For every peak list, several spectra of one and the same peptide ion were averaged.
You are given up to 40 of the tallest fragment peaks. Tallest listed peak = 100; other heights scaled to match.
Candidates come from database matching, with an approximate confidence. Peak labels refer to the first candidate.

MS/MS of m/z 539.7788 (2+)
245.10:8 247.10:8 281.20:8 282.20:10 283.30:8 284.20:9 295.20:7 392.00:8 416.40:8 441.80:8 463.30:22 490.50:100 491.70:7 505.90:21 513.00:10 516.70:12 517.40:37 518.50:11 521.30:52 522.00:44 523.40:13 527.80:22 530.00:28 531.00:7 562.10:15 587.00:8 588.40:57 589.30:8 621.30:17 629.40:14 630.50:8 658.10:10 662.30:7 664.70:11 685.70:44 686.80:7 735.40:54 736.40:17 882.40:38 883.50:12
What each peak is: 517.40 is y4+, 588.40 is y5+, 735.40 is y6+, 882.40 is y7+, 441.80 is y7++, 490.50 is y8++, 518.50 is y4+ M+1, 589.30 is y5+ M+1, 736.40 is y6+ M+1, 883.50 is y7+ M+1
Peptide candidates:
- VPFFAPNMR: 99%
PTMs: none
Monoisotopic mass: 1077.5430 Da
Matched intensity: 43%
Source protein: Intermembrane transport protein PqiB (pqiB, P43671)
Organism: Escherichia coli
Order not shown by the fragments: P6-R9

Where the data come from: Source organism: Escherichia coli. Fragmentation was carried out by CID. Expect fragment mass errors of up to 0.5 m/z.